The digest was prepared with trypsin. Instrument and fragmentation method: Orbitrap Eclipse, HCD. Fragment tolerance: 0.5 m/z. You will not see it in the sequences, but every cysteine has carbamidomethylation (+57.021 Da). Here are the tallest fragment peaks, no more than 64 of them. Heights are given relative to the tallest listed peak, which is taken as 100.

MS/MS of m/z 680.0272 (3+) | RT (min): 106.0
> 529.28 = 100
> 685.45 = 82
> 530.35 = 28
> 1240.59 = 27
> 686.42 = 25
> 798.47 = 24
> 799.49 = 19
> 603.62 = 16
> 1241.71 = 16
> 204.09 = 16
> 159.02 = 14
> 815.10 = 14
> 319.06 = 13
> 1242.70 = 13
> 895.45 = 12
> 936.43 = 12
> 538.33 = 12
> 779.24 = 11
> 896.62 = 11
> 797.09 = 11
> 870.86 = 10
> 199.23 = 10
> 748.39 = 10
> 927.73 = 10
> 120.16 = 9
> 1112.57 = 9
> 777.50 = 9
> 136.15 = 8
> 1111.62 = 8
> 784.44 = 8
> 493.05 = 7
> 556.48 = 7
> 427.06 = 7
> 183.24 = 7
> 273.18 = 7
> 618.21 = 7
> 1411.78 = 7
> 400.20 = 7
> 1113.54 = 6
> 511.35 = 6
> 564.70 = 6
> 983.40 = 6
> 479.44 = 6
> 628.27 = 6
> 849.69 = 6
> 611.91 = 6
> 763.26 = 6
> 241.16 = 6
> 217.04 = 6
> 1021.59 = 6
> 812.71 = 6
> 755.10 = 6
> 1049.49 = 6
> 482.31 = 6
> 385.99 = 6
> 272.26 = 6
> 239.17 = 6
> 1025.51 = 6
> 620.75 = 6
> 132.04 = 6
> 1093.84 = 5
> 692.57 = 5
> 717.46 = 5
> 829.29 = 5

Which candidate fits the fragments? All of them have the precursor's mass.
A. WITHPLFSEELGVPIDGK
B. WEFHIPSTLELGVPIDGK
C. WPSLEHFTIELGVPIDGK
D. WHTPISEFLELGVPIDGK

It is A, WITHPLFSEELGVPIDGK. Matching the b and y ions to the spectrum gives 17 for A, 14 for B, 15 for C and 14 for D.

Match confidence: 99%
Labelled peaks: {"204.09": "y2", "319.06": "y3", "529.28": "y5", "628.27": "y6", "685.45": "y7", "798.47": "y8", "538.33": "b4", "748.39": "b6", "895.45": "b7", "1111.62": "b9", "556.48": "b9^2", "1240.59": "b10", "620.75": "b10^2", "511.35": "y5-H2O", "272.26": "a2", "120.16": "Imm-F", "159.02": "Imm-W", "530.35": "y5 13C", "686.42": "y7 13C", "1241.71": "b10 13C"}